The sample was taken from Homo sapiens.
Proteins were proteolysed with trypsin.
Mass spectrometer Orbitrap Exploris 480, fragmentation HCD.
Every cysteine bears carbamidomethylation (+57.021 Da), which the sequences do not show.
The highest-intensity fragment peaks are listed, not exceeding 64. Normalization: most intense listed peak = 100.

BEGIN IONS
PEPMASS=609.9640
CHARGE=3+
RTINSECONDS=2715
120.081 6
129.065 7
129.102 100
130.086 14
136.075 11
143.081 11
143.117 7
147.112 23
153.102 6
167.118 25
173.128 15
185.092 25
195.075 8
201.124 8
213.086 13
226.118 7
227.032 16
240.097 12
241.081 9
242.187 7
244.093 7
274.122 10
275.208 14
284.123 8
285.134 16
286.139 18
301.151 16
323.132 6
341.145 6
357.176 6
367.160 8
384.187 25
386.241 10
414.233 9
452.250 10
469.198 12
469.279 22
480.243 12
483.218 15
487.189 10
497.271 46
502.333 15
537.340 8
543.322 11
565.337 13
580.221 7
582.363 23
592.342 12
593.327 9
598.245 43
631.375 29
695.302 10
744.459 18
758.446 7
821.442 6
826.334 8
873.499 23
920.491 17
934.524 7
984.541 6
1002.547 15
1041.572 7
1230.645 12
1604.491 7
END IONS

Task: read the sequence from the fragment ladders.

The precursor sits at m/z 609.9640 with charge 3+, so the neutral mass is 1826.870 Da.

y ladder (C-terminus first), start = water + proton (19.018):
y1 147.112: +128.094 = K
y2 275.208: +128.096 = K
y4 502.333: +227.125 = a gap, perhaps A + R, or L/I + N, or Q + V
y5 631.375: +129.042 = E
y6 744.459: +113.084 = L/I
y7 873.499: +129.040 = E
y8 1002.547: +129.048 = E
y10 1230.645: +228.098 = a gap, perhaps D + L/I, or E + V, or M + P, or N + N
Mass difference, last y ion to MH+: 597.23 = residues left unassigned

The b series goes from the N-terminus, and its starting value is a proton (1.007):
b2 213.086: +212.079 = a gap, perhaps D + P
b3 341.145: +128.059 = Q
b4 469.198: +128.053 = Q
b5 598.245: +129.047 = E
b6 695.302: +97.057 = P
b7 826.334: +131.032 = M

So far the sequence reads (212.079 Da)QQEPMEELE(227.125 Da)KK, with masses in place of the unread parts. Read L as L or I.

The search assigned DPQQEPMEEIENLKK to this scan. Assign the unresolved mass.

212.079 Da is DP, whose residues add up to 212.080.
227.125 Da is NL, whose residues add up to 227.127.
The whole peptide comes to 1826.872 Da, against 1826.870 measured.

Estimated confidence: 0.98
Assignments:
129.102: y1-H2O
130.086: y1-NH3
147.112: y1
185.092: a2
195.075: b2-H2O
213.086: b2
275.208: y2
323.132: b3-H2O
341.145: b3
357.176: int. IEN
469.198: b4
483.218: int. PQQE
502.333: y4
598.245: b5
631.375: y5
695.302: b6
744.459: y6
826.334: b7
873.499: y7
984.541: y8-H2O
1002.547: y8
1230.645: y10